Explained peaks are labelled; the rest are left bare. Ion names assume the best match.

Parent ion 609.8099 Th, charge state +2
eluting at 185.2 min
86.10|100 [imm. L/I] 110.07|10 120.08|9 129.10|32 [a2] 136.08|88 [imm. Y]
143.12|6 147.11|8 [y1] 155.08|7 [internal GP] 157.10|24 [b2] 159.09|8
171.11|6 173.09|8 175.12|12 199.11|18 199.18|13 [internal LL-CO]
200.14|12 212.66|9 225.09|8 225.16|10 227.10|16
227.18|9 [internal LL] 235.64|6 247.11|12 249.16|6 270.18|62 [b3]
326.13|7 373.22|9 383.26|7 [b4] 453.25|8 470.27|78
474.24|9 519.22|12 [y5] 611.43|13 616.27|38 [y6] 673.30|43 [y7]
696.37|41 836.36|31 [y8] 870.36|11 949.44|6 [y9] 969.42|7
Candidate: GVLLYGPPGC(cm)GK 90%
Mods: carboxymethylation on C10
Share of listed intensity explained: 59%
Bond coverage: 7 of 11
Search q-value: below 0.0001
Neutral mass: 1217.605 Da

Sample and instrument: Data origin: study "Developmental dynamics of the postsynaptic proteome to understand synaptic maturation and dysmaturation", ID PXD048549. Organisms in this study: Callithrix jacchus and Mus musculus. Recorded for this sample: health: normal; time: adult; extract: postsynaptic density fraction. Protein cleavage by trypsin. These are HCD spectra acquired on Q Exactive HF-X.